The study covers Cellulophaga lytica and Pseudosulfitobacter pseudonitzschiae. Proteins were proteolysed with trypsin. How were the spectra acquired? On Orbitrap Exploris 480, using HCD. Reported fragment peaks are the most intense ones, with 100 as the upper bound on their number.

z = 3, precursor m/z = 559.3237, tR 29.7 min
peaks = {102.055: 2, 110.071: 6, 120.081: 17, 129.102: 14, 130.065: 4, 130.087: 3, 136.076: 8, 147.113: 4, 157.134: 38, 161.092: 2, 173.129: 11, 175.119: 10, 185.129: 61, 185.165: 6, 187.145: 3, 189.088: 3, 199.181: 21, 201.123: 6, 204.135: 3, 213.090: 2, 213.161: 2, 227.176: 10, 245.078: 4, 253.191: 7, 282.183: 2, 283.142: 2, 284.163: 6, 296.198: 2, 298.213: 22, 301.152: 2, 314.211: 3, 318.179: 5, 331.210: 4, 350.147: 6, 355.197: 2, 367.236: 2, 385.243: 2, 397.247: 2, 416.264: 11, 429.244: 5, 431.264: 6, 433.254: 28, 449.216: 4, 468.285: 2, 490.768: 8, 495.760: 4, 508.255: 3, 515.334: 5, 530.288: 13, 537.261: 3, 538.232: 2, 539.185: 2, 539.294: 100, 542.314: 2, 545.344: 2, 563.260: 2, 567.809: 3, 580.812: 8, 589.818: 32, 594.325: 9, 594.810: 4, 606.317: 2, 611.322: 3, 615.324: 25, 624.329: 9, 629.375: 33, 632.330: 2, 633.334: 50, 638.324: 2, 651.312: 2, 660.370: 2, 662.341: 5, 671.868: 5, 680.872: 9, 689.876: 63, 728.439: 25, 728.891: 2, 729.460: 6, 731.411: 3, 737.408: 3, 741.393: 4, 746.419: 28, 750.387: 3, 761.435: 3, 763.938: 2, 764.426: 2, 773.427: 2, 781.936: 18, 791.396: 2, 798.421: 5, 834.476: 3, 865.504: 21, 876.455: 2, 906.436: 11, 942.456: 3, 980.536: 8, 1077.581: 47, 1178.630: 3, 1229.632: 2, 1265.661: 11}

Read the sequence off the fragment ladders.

The neutral mass of the precursor (m/z 559.3237, 3+) is 1674.949 Da.

With water plus a proton (19.018) as the starting point, the y ladder from the C-terminus reads:
y1 175.119: +156.101 = R
y(n) 416.264: +241.145 = a gap consistent with L/I + Q
y(n) 515.334: +99.070 = V
y(n) 629.375: +114.041 = N
y(n) 728.439: +99.064 = V
y(n) 865.504: +137.065 = H
y(n) 980.536: +115.032 = D
y(n) 1077.581: +97.045 = P
y(n) 1178.630: +101.049 = T
y(n) 1265.661: +87.031 = S
Mass difference, last y ion to MH+: 410.30 = residues not identified by this step

b-ion series, N-terminus onward, starting at 1.007 (a proton):
b2 185.129: +184.122 = a gap consistent with A + L/I
b3 298.213: +113.084 = L/I

From b 298.213, y 1265.661 and the neutral mass: 113.09 = L/I

Together the steps give [gap 184.122]LLSTPDHVNV[gap 241.145]R, with each open stretch written as its mass. L stands for leucine or isoleucine, which have the same mass.

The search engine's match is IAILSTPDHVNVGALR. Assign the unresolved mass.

IA weighs 184.121, for the gap of 184.122.
GAL weighs 241.143, for the gap of 241.145.
The peptide's calculated mass is 1674.942 Da.

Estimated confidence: very high, 99%
Explained peaks:
* 539.294 = y10^2+
* 689.876 = y13^2+
* 185.129 = b2
* 633.334 = y12^2+
* 1077.581 = y10
* 157.134 = a2
* 629.375 = y6
* 589.818 = y11^2+
* 746.419 = y14^2+
* 433.254 = y8^2+
* 728.439 = y7
* 298.213 = b3
* 865.504 = y8
* 199.181 = int IL-28
* 781.936 = y15^2+
* 530.288 = y10-18^2+
* 1265.661 = y12
* 416.264 = y4
* 175.119 = y1
* 227.176 = int IL
* 624.329 = y12-18^2+
* 680.872 = y13-18^2+
* 580.812 = y11-18^2+
* 980.536 = y9
* 490.768 = y9^2+
* 110.071 = immonium H
* 350.147 = int PDH
* 515.334 = y5
* 449.216 = int PDHV
* 1178.630 = y11
* 189.088 = int ST
* 737.408 = y14-18^2+
* 314.211 = int ILS
* 161.092 = int ST-28
* 296.198 = int ILS-18
* 385.243 = int AILS
* 563.260 = int PDHVN
* 773.427 = y15-17^2+
Looks chimeric with: SIKFDANTGFYLNGK [z=3] - y1 147.113, b2 201.123, y2 204.135, y3 318.179, y4 431.264, y5 594.325, y6 741.393, y7 798.421